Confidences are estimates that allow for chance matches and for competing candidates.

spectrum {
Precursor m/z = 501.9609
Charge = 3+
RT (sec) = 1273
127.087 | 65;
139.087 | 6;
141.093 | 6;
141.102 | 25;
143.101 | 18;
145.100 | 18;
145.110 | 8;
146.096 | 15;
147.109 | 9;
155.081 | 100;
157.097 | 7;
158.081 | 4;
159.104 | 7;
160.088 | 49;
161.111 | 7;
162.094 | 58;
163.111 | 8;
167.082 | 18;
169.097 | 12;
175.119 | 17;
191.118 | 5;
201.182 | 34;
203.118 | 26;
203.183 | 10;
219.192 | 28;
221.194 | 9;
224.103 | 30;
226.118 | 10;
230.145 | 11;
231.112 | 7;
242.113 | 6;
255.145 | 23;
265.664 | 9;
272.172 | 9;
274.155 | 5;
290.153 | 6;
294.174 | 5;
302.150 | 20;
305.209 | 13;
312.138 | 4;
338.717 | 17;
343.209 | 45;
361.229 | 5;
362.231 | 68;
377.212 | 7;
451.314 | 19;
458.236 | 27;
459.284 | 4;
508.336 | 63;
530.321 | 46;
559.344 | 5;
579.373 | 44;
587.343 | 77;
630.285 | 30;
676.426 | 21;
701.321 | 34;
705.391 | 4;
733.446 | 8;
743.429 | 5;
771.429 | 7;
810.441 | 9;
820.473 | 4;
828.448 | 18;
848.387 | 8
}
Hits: {"[+304.2054]-GPAGPSGPAGK[+304.2054]": "99%"}
Formula: C52[13C]14H110N18[15N]2O19; Theoretical neutral mass: 1502.8667 Da; Explained intensity: 36%; Bonds covered: 10 of 10; From protein: Collagen alpha-2(I) chain (COL1A2, P08123); Precursor neutral mass: 1502.861 Da; Stretches of unproven order: none
Peak assignments: int GPS-18 at 224.103; int PAG at 226.118; int GPS at 242.113; whole tag at 305.209; y4(2+) at 338.717; b1 at 362.231; y1 at 451.314; b2 at 459.284; y2 at 508.336; b3 at 530.321; a4 at 559.344; y3 at 579.373; b4 at 587.343; y4 at 676.426; y5 at 733.446; a6 at 743.429; b6 at 771.429; b7-18 at 810.441; y6 at 820.473; b7 at 828.448

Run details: Sampled organism(s): Homo sapiens. Tissue ground in liquid nitrogen, extracted in SDS/DTT/Tris buffer at 95 °C with sonication, tryptic digestion, iTRAQ labelling, LC-MS/MS on a Q Exactive. The sample: material: uterosacral ligament connective tissue. Proteolytic enzyme: trypsin. Instrument for these spectra: Q Exactive.